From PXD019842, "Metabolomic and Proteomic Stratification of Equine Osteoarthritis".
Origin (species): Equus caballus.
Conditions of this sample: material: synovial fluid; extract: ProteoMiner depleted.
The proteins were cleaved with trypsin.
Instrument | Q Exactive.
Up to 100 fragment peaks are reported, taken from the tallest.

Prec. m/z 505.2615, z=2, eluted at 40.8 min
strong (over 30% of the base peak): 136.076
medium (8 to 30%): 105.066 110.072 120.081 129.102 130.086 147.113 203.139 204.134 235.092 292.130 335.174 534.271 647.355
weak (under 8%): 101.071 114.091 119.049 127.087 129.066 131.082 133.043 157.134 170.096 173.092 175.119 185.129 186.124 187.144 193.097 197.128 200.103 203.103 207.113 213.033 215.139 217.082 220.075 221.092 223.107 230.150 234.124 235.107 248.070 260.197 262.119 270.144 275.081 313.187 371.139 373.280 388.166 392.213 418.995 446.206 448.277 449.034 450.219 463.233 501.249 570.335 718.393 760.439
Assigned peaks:
147.113 → y1
204.134 → y2
335.174 → y3
463.233 → y4
534.271 → y5
647.355 → y6
718.393 → y7
129.066 → b2
292.130 → b3
129.102 → y1-H2O
130.086 → y1-NH3
186.124 → y2-H2O
446.206 → y4-NH3
101.071 → a2
157.134 → internal AL-CO
185.129 → internal AL
193.097 → internal GY-CO
200.103 → internal AQ
207.113 → internal YA-CO
221.092 → internal GY
235.107 → internal YA
313.187 → internal LAQ
388.166 → internal AQMG
136.076 → imm(Y)
Putative peptide: AGYALAQMGK, 99%
Mods: none; Formula: C44H72N12O13S; Monoisotopic mass: 1008.5063 Da; Mass error: +2.2 ppm; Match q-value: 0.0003; Protein match: Complement C3 (C3, A0A9L0RG95); Location: 1265-1274; Species: Equus caballus; Neutral mass: 1008.508 Da; Cleavage: one end was not made by the enzyme; Residues whose order the peaks leave open: A1-G2